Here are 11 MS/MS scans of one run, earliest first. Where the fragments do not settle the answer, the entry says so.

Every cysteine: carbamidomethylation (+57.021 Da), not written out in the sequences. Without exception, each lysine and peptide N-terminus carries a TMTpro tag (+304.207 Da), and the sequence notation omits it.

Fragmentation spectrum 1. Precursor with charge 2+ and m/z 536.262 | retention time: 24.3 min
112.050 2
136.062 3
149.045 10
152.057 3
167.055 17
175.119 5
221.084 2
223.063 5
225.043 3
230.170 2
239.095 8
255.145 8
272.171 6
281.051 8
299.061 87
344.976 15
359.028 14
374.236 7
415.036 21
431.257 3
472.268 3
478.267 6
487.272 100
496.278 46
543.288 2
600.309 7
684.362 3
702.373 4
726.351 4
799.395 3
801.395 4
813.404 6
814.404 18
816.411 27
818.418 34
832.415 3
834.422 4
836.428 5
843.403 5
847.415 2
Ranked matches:
  S[Phospho]GPSSPR	99%
Peak identities: y1 = 175.119, y2-NH3 = 255.145, y2 = 272.171, b2-H3PO4 = 431.257, prec-H3PO4++ = 487.272, y5 = 543.288, y6 = 600.309, b5-H3PO4 = 702.373

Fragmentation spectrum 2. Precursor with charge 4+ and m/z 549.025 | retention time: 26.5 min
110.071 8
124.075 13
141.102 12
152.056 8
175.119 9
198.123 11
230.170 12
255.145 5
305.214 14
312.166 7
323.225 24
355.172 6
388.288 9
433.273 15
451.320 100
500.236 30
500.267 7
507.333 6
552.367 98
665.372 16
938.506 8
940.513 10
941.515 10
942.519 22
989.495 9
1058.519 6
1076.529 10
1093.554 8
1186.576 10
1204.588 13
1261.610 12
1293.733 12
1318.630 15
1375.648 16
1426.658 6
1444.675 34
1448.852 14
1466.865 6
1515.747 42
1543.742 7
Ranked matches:
  ASSHSSQSQGGGS[Phospho]VTK	80%
  ASSHSSQS[Phospho]QGGGSVTK	10%
Peak identities under the best match: Imm-H = 110.071, intact tag = 305.214, y1 = 451.320, y2 = 552.367, b7 = 989.495, b8-H2O = 1058.519, b8 = 1076.529, b9-H2O = 1186.576, b9 = 1204.588, b10 = 1261.610, b11 = 1318.630, b12 = 1375.648, b13-H3PO4 = 1444.675, b14-H3PO4 = 1543.742

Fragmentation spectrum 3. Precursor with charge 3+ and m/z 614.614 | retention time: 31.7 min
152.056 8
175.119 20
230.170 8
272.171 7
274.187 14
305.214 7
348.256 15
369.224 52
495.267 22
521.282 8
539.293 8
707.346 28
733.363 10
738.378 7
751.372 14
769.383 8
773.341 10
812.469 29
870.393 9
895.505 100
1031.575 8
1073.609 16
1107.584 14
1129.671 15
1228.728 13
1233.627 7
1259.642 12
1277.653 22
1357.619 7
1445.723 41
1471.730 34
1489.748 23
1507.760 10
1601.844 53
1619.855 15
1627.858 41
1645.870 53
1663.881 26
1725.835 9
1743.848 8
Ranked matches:
  VRHDT[Phospho]PDTS[Phospho]PPR	90%
  VRHDT[Phospho]PDT[Phospho]SPPR	5%
Peak identities under the best match: y1 = 175.119, y2 = 272.171, intact tag = 305.214, y3 = 369.224, y5-H3PO4 = 539.293, y7-H3PO4 = 751.372, b4 = 812.469, b5-H3PO4 = 895.505, b7-H3PO4 = 1107.584

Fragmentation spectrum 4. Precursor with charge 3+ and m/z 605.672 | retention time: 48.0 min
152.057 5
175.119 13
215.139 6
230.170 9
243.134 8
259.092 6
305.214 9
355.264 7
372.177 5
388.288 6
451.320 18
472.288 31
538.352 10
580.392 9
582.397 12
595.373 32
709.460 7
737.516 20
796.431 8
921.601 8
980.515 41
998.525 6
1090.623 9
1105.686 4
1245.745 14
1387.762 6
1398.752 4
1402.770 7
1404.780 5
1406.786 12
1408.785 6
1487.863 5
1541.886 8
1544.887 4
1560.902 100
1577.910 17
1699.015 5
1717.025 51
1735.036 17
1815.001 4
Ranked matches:
  KPSPSAS[Phospho]PTVR	95%
Peak identities: y1 = 175.119, intact tag = 305.214, y4 = 472.288, b1 = 737.516, y8-H3PO4 = 796.431, b3 = 921.601, y10-H3PO4 = 980.515, b5 = 1105.686, b7-H3PO4 = 1245.745, prec = 1815.001

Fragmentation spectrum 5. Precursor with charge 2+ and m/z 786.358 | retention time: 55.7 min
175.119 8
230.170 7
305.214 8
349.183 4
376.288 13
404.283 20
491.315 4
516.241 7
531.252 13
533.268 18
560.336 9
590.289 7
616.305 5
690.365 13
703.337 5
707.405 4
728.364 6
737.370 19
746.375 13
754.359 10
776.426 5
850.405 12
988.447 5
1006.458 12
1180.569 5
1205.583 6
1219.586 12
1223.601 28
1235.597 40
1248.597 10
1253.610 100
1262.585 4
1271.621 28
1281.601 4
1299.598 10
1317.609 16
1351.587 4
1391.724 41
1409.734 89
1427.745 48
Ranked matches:
  VSS[Phospho]FSM[Oxidation]PSSSR	80%
  VSSFS[Phospho]M[Oxidation]PSSSR	10%
  VS[Phospho]SFSM[Oxidation]PSSSR	5%
Peak identities under the best match: y1 = 175.119, intact tag = 305.214, y3 = 349.183, a1 = 376.288, b1 = 404.283, b2 = 491.315, y5-NH3 = 516.241, y5 = 533.268, b3-H3PO4 = 560.336, y6-CH4SO = 616.305, y7-CH4SO = 703.337, b4-H3PO4 = 707.405, prec-H3PO4++ = 737.370, prec-CH4SO++ = 754.359, y8-CH4SO = 850.405

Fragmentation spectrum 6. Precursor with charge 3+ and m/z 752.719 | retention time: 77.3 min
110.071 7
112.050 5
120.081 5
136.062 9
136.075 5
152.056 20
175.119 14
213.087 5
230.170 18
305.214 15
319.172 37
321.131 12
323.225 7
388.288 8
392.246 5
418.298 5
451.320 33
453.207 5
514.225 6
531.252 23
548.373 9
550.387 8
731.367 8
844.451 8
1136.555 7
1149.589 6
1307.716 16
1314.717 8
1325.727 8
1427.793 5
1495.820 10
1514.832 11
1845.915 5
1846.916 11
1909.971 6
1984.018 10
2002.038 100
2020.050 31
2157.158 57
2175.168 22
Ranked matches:
  SKS[Phospho]EYELSIPDSGR	95%
Peak identities: Imm-Y = 136.075, y1 = 175.119, intact tag = 305.214, y3 = 319.172, b1 = 392.246, y5-NH3 = 514.225, y5 = 531.252, y7 = 731.367, y8 = 844.451, y10 = 1136.555, b6-H3PO4 = 1314.717, b7-H3PO4 = 1427.793, b8-H3PO4 = 1514.832

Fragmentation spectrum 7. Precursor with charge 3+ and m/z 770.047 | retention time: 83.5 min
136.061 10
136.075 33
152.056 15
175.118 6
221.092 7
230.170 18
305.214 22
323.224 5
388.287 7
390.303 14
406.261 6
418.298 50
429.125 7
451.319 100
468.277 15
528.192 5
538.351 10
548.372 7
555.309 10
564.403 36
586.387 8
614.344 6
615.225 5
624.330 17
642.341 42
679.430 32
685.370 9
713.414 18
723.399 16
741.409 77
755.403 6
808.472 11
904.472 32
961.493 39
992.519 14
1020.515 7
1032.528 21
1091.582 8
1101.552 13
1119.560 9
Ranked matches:
  YSSVYGASVS[Phospho]DEDLK	99%
Peak identities: Imm-Y = 136.075, int(YG) = 221.092, intact tag = 305.214, y1 = 451.319, b1 = 468.277, b2 = 555.309, y2 = 564.403, a3 = 614.344, b3-H2O = 624.330, b3 = 642.341, y3 = 679.430, a4 = 713.414, b4-H2O = 723.399, b4 = 741.409, y4 = 808.472, b5 = 904.472, b6 = 961.493, y6-H3PO4 = 992.519, b7 = 1032.528, y7-H3PO4 = 1091.582, b8-H2O = 1101.552, b8 = 1119.560

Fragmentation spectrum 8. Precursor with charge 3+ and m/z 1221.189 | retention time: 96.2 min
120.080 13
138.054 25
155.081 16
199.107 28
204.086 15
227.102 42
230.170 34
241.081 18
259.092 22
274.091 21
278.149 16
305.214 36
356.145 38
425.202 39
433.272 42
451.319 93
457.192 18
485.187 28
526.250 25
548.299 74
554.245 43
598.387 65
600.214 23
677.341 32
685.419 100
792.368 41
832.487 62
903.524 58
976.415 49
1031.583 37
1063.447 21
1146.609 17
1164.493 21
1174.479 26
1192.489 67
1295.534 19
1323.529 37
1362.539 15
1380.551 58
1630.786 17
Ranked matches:
  QDEDS[Phospho]DSEMGPPTEEPEEEDGAAFSFK	80%
  QDEDSDS[Phospho]EMGPPTEEPEEEDGAAFSFK	20%
Peak identities under the best match: Imm-F = 120.080, int(GP) = 155.081, int(PT) = 199.107, int(EP) = 227.102, int(EE-H2O) = 241.081, int(EE) = 259.092, intact tag = 305.214, int(EEP) = 356.145, int(PPTE) = 425.202, b1 = 433.272, y1 = 451.319, int(PTEE) = 457.192, int(EEPE) = 485.187, b2 = 548.299, int(PPTEE) = 554.245, y2 = 598.387, int(PEEED) = 600.214, b3 = 677.341, y3 = 685.419, b4 = 792.368, y4 = 832.487, y5 = 903.524, b6-H3PO4 = 976.415, y7 = 1031.583, b7-H3PO4 = 1063.447, y8 = 1146.609, b8-H3PO4 = 1192.489, b9-H3PO4 = 1323.529, b10-H3PO4 = 1380.551, y12 = 1630.786

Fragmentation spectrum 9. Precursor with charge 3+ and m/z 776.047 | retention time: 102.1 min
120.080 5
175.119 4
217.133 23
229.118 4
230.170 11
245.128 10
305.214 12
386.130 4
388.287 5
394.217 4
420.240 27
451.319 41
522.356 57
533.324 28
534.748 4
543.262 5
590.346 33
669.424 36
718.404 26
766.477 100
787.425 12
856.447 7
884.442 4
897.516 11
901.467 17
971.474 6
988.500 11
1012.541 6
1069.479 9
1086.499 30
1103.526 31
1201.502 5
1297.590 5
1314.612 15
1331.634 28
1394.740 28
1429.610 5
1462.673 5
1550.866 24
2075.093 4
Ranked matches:
  DLGQS[Phospho]NSDLDMPFAK	95%
Peak identities: Imm-F = 120.080, int(PF-CO) = 217.133, int(DL) = 229.118, int(PF) = 245.128, intact tag = 305.214, b1 = 420.240, y1 = 451.319, y2 = 522.356, b2 = 533.324, b3 = 590.346, y3 = 669.424, b4 = 718.404, y4 = 766.477, b5-H3PO4 = 787.425, y5 = 897.516, b6-H3PO4 = 901.467, b7-H3PO4 = 988.500, y6 = 1012.541, b8-H3PO4 = 1103.526, b8 = 1201.502, b10-H3PO4 = 1331.634, b10 = 1429.610, b11-H3PO4 = 1462.673

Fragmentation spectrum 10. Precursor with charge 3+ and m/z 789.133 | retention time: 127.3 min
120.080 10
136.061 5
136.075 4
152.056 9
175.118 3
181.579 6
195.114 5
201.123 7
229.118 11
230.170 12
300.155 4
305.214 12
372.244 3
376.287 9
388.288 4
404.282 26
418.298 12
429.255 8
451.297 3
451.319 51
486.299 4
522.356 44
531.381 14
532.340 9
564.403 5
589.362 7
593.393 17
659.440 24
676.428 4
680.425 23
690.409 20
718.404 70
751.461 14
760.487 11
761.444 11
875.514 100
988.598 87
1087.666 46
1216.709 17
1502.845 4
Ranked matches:
  ILQTDIVEAVDIASAAK	99%
Peak identities: int(DI-CO) = 201.123, int(DI) = 229.118, int(VEA) = 300.155, intact tag = 305.214, b1 = 418.298, y1 = 451.319, y2 = 522.356, b2 = 531.381, y3 = 593.393, b3 = 659.440, y4 = 680.425, y5 = 751.461, b4 = 760.487, b5 = 875.514, b6 = 988.598, b7 = 1087.666, b8 = 1216.709

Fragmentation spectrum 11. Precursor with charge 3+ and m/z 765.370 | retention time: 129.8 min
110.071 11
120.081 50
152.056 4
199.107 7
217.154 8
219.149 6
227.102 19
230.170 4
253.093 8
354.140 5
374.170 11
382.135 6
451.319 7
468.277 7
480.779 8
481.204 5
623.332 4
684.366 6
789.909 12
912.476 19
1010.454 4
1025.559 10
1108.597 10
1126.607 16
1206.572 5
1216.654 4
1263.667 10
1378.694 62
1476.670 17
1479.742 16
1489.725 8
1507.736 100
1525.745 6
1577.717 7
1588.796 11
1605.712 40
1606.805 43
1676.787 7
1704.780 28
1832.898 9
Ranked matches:
  YFS[Phospho]LDLTHDEVPEFVV	99%
Peak identities: Imm-H = 110.071, Imm-F = 120.081, int(PE-CO) = 199.107, y2 = 217.154, int(PE) = 227.102, int(HD) = 253.093, int(THD) = 354.140, int(PEF) = 374.170, int(HDE) = 382.135, b1 = 468.277, int(HDEV) = 481.204, b3-H3PO4 = 684.366, b5-H3PO4 = 912.476, b5 = 1010.454, b6-H3PO4 = 1025.559, b7-H3PO4 = 1126.607, b7-H2O = 1206.572, b8-H3PO4 = 1263.667, b9-H3PO4 = 1378.694, b9 = 1476.670, b10-H3PO4 = 1507.736, a10 = 1577.717, b10 = 1605.712, b11-H3PO4 = 1606.805, a11 = 1676.787, b11 = 1704.780, b13-H3PO4 = 1832.898

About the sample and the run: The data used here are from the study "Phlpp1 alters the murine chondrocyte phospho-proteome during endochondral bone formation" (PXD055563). Sample species: Mus musculus. Experimental condition: material: chondrocytes; extract: phosphopeptide enriched (Fe-NTA); fraction: 07. For digestion, trypsin was used. The instrument was Orbitrap Fusion Lumos.